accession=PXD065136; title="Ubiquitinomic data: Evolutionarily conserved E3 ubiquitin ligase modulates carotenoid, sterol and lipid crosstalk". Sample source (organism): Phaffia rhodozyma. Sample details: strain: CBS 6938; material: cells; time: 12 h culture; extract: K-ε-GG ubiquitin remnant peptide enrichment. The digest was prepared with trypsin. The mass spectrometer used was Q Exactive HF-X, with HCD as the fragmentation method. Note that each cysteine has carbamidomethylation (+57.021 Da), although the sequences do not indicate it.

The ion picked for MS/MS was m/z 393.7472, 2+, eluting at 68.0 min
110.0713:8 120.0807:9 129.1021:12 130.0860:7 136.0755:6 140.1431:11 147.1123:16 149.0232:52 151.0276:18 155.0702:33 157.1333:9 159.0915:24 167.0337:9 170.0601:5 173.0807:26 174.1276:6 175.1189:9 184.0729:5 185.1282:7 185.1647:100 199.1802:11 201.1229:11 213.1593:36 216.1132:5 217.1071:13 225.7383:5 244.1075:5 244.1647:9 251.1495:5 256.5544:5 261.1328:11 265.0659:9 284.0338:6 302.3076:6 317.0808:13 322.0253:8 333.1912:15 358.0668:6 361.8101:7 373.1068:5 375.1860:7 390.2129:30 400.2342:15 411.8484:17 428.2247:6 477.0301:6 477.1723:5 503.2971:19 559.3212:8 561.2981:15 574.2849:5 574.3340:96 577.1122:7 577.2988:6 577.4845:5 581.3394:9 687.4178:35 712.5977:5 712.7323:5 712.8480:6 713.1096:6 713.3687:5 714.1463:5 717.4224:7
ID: VLALGWK (0.99)
Modified residues: none
Calculated monoisotopic mass: 785.4800 Da
Error: -0.1 ppm
Share of listed intensity explained: 46%
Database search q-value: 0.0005
Source protein: Endoplasmic reticulum ca-transporting P-type atpase (A0A0F7SXL9)
Position in protein: 650-656
Protein's organism: Phaffia rhodozyma
Observed mass: 785.480 Da
Order not fixed by the main ion series: none
Peak assignments:
m/z 147.1123: y1
m/z 333.1912: y2
m/z 390.2129: y3
m/z 503.2971: y4
m/z 574.3340: y5
m/z 687.4178: y6
m/z 213.1593: b2
m/z 129.1021: y1-H2O
m/z 130.0860: y1-NH3
m/z 185.1647: a2
m/z 157.1333: internal LA-CO
m/z 185.1282: internal LA
m/z 216.1132: internal GW-CO
m/z 244.1075: internal GW
m/z 159.0915: Imm-W